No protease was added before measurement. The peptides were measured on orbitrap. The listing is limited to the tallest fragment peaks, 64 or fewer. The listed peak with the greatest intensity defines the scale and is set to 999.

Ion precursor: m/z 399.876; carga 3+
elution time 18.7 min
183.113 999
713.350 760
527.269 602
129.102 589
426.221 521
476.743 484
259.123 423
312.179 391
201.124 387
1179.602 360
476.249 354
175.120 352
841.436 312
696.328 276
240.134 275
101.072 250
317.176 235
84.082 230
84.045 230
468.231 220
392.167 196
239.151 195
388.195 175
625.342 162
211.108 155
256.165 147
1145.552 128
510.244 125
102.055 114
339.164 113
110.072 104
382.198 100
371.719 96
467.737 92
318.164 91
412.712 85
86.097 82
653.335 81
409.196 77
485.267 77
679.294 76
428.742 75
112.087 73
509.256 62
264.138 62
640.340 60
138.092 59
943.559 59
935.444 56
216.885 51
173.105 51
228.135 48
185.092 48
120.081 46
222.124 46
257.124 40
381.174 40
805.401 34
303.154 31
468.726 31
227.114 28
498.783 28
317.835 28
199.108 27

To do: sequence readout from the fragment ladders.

The precursor's neutral mass is 1196.606 Da, given m/z 399.876 and charge 3+.

y series read C-terminus first; origin at water plus a proton (19.018):
y1 175.120: +156.102 = R
y2 312.179: +137.059 = H
y3 426.221: +114.042 = N
y4 527.269: +101.048 = T
y5 713.350: +186.081 = W
y6 841.436: +128.086 = K
Last y ion to MH+: 356.18 = an unread stretch

From these steps alone: <356.18>KWTNHR.

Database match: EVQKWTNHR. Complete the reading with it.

EVQ accounts for the 356.18 gap (calc. 356.170).
Its calculated mass is 1196.605 Da, and the precursor gives 1196.606.

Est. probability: 99%
Annotation: 175.12 is y1 +R, 312.18 is y2 +H, 426.22 is y3 +N, 527.27 is y4 +T, 264.14 is y4++, 713.35 is y5 +W, 841.44 is y6 +K, 485.27 is b4, 409.20 is y3-NH3, 509.26 is y4-H2O, 510.24 is y4-NH3, 696.33 is y5-NH3, 412.71 is y6-NH3++, 476.25 is y7-H2O++, 476.74 is y7-NH3++, 211.11 is b2-H2O, 339.16 is b3-H2O, 653.34 is b5-H2O, 102.06 is a1, 201.12 is a2, 228.14 is internal VQ, 84.05 is E-H2O immonium, 84.08 is K-NH3 immonium, 101.07 is Q immonium, 110.07 is H immonium, 112.09 is R-NH3 immonium